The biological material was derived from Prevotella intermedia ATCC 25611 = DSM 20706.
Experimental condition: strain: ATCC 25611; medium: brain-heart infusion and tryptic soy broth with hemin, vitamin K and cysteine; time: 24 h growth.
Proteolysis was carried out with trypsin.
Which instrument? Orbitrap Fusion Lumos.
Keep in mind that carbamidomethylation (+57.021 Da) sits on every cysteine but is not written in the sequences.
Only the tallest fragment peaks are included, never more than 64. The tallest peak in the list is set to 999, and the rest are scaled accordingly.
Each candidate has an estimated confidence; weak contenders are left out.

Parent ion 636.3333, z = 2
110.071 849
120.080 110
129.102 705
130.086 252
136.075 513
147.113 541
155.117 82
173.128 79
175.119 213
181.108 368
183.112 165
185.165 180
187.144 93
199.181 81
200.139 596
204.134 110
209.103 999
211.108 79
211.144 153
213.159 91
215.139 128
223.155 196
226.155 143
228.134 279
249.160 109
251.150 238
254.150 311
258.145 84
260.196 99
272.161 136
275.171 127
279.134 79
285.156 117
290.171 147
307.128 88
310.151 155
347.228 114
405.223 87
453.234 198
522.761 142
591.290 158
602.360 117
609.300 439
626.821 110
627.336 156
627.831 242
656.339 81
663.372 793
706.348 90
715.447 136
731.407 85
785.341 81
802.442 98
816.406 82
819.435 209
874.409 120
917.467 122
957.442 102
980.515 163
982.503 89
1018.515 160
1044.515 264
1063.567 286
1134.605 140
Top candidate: HATLADPLYE[Methyl]K
Confidence: strong
PTMs: methylation on E10 | Monoisotopic mass: 1270.6558 Da | Error: -2.9 ppm | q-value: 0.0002 | Precursor neutral mass: 1270.652 Da
Peak identities: 147.113 y1; 290.171 y2; 453.234 y3; 663.372 y5; 1063.567 y9; 1134.605 y10; 209.103 b2; 310.151 b3; 609.300 b6; 706.348 b7; 819.435 b8; 982.503 b9; 129.102 y1-H2O; 130.086 y1-NH3; 272.161 y2-H2O; 405.223 b4-H2O; 591.290 b6-H2O; 181.108 a2; 627.336 precursor-H2O^2; 187.144 int(TL-CO); 211.144 int(PL); 215.139 int(TL); 279.134 int(YE[Methyl]-CO); 307.128 int(YE[Methyl]); 110.071 immonium H; 136.075 immonium Y